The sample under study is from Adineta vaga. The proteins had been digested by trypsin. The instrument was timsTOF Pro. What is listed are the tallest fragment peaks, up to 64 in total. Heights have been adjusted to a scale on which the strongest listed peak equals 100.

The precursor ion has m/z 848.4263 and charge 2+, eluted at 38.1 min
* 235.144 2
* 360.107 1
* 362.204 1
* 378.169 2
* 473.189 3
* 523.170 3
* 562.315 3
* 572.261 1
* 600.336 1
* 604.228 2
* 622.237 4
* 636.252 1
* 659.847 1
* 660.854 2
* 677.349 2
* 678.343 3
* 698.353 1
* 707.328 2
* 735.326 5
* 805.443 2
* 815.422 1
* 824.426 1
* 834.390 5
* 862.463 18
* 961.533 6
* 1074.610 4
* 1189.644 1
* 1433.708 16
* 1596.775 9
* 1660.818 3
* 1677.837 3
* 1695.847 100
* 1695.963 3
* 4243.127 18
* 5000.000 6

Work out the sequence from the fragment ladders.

With m/z 848.4263 and charge 2+, the precursor has a neutral mass of 1694.838 Da.

From a start of water plus a proton (19.018), the y ions read from the C-terminal end:
y? 362.204: +343.186 = residues not identified by this step
y? 562.315: +200.111 = a mass that would fit L/I + S, or T + V
y? 677.349: +115.034 = D
y? 805.443: +128.094 = K
y? 862.463: +57.020 = G
y? 961.533: +99.070 = V
y? 1074.610: +113.077 = L/I
y? 1189.644: +115.034 = D
y? 1433.708: +244.064 = a mass that would fit D + E
y? 1596.775: +163.067 = Y
Intact peptide (MH+) less the final y ion: 99.07 = V

b ladder from the N-terminus, baseline proton = 1.007:
b? 378.169: +377.162 = residues not identified by this step
b? 622.237: +244.068 = a mass that would fit D + E
b? 735.326: +113.089 = L/I
b? 834.390: +99.064 = V

Joining the ladders at b 378.169 and y 1433.708: 115.02 = D
Joining the ladders at b 378.169 and y 1189.644: 129.04 = E

What the steps support is VYDEDLVGKD<gap 200.111><gap 343.186>; they leave the rest open. L = Leu or Ile.

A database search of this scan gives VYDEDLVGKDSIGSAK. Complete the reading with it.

- SI: calculated 200.116, observed 200.111
- GSAK: calculated 343.186, observed 343.186
The peptide's calculated mass is 1694.836 Da.

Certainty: firm, 99%
Annotated peaks: y(4) 362.204 | y(6) 562.315 | y(7) 677.349 | y(8) 805.443 | y(9) 862.463 | y(10) 961.533 | y(11) 1074.610 | y(12) 1189.644 | y(13)^2 659.847 | y(14) 1433.708 | y(15) 1596.775 | b(3) 378.169 | b(5) 622.237 | b(6) 735.326 | b(7) 834.390 | b(5)-H2O 604.228 | a(2) 235.144 | a(6) 707.328 | precursor 1695.847 | internal-DED 360.107 | internal-DEDL 473.189 | internal-YDED 523.170